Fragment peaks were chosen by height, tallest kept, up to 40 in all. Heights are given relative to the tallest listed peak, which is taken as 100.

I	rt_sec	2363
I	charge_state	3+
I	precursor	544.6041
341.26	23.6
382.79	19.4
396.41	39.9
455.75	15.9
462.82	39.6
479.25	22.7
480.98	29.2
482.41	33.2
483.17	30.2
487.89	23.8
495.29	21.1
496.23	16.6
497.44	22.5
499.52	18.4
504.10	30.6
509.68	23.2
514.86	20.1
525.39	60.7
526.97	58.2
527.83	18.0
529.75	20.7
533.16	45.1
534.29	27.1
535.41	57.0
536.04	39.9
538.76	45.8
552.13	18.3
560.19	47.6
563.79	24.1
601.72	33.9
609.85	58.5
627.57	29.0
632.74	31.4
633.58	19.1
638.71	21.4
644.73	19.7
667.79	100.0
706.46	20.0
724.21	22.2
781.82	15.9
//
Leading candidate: QGIDVKENENFNPK
Probability: 90%
Runners-up: none in contention
Mods: none
Elemental formula: C70H110N20O25
Calculated monoisotopic mass: 1630.7951 Da
Explained intensity: 25%
Backbone bonds with an ion: 4 of 13
Order not fixed by the main ion series: Q1-G2, K6-K14
Matched peaks: 667.79 is y11²⁺ | 609.85 is y10²⁺ | 560.19 is y9²⁺ | 538.76 is precursor-H2O³⁺ | 341.26 is y3-NH3 | 724.21 is y12²⁺ | 495.29 is b5-H2O

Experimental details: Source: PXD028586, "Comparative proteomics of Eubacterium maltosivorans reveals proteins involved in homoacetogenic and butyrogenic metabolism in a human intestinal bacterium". Sampled organism(s): Eubacterium maltosivorans. Experimental condition: material: cells; time: late exponential phase. Proteolysis: trypsin. Run on LTQ Orbitrap, fragmented with CID. Fragment tolerance: 0.5 m/z.